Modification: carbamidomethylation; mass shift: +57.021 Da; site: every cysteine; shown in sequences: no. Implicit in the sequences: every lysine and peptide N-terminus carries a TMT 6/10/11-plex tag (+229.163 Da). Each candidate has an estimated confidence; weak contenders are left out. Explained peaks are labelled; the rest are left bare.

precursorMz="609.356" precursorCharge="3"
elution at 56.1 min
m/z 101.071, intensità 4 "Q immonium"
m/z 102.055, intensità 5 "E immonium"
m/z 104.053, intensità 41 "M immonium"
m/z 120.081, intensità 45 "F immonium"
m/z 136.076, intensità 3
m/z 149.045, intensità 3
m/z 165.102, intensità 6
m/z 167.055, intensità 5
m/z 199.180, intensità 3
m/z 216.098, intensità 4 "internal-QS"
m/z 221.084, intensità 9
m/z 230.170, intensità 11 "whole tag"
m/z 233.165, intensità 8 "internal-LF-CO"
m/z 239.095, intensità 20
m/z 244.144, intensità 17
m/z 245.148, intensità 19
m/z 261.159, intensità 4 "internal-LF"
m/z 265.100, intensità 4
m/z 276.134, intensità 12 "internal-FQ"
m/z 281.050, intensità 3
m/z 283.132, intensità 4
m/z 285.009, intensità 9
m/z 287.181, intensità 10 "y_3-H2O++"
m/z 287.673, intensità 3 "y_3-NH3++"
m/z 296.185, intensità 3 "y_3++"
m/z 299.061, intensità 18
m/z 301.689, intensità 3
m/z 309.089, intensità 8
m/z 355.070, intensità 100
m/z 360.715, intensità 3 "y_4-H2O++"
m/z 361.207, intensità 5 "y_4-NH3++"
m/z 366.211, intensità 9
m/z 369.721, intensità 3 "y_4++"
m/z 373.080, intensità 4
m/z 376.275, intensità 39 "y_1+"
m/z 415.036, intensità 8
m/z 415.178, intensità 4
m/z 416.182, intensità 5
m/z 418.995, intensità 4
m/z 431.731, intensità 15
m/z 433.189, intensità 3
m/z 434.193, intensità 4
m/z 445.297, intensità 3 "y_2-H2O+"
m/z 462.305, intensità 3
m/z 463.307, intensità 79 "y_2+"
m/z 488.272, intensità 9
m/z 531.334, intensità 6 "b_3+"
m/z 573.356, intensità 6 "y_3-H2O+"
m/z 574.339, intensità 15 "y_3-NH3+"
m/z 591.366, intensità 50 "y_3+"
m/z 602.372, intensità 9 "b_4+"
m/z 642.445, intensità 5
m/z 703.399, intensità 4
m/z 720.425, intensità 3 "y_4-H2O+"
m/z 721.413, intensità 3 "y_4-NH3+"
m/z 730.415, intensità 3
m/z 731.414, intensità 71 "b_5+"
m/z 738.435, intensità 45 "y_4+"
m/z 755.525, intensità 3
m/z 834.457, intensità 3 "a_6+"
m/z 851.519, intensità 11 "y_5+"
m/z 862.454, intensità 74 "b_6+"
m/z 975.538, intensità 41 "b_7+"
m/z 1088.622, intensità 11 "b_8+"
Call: TSLAEMLLFQSK [99%]
Elemental formula: C77[13C]8H142N16[15N]2O23S
Theoretical neutral mass: 1825.0425 Da
Explained intensity: 67%
Bonds covered: 9 of 11
Source protein: Elongation factor G (fusA, A0A6P1ZPD8)
Position in protein: 22-33

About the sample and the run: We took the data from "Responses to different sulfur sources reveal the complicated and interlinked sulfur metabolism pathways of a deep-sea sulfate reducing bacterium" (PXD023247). Biological source: Oceanidesulfovibrio marinus. Sample conditions: run type: fraction series; strain: CS1; material: cells. Cleaved with trypsin. Instrument and fragmentation method: Q Exactive Plus, HCD.